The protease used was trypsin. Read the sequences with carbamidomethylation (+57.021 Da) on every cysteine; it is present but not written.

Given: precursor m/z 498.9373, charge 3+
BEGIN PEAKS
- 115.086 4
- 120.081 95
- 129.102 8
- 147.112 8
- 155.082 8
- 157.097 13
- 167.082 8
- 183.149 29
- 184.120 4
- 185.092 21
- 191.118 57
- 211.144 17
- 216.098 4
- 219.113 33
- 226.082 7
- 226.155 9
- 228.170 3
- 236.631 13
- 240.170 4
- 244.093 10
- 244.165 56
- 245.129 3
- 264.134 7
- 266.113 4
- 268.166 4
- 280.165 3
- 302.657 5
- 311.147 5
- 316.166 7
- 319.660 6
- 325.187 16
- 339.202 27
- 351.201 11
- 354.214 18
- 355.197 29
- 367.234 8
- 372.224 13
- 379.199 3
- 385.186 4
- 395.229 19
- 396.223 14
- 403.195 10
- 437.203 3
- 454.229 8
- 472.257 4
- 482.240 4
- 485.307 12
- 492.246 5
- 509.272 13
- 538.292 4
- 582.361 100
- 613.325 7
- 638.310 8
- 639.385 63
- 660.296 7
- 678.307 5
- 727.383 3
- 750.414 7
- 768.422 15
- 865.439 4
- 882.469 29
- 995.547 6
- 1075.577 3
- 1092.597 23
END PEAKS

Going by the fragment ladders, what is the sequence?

The precursor at m/z 498.9373, charge 3+, has a neutral mass of 1493.790 Da.

y ladder from the C-terminus, baseline water + proton = 19.018:
y1 147.112: +128.094 = K
y2 244.165: +97.053 = P
y3 372.224: +128.059 = Q
y4 485.307: +113.083 = L/I
y5 582.361: +97.054 = P
y6 639.385: +57.024 = G
y7 768.422: +129.037 = E
y8 882.469: +114.047 = N
y9 995.547: +113.078 = L/I
y10 1092.597: +97.050 = P
Going from the last y ion to the whole peptide (MH+): 402.20 = an unassigned stretch

b ions: N-terminus first, starting mass one proton (1.007):
b2 219.113: +218.106 = maybe A + F; order not shown
b3 316.166: +97.053 = P
b4 403.195: +87.029 = S
b6 613.325: +210.130 = maybe L/I + P; order not shown
b7 727.383: +114.058 = N

What the steps support is <218.106>PSPLNEGPLQPK; they leave the rest open. Read L as L or I.

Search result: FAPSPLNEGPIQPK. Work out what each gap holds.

FA accounts for the 218.106 gap (calc. 218.106).
Calculated mass 1493.788 Da; observed 1493.790 Da.

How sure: 0.99
Peak assignments:
120.081  immonium F
129.102  y1-H2O
147.112  y1
155.082  internal GP
157.097  internal PS-CO
167.082  internal PS-H2O
183.149  internal PL-CO
185.092  internal PS
191.118  a2
211.144  internal PL
216.098  internal NE-CO
219.113  b2
226.082  internal NE-H2O
226.155  y2-H2O
244.093  internal NE
244.165  y2
268.166  internal GPI
316.166  b3
325.187  internal PLN
339.202  internal PIQ
354.214  y3-H2O
355.197  y3-NH3
372.224  y3
385.186  b4-H2O
395.229  internal PSPL
396.223  internal GPIQ
403.195  b4
454.229  internal PLNE
482.240  b5-H2O
485.307  y4
509.272  internal PSPLN
538.292  y10-NH3(2+)
582.361  y5
613.325  b6
638.310  internal PSPLNE
639.385  y6
727.383  b7
750.414  y7-H2O
768.422  y7
865.439  y8-NH3
882.469  y8
995.547  y9
1075.577  y10-NH3
1092.597  y10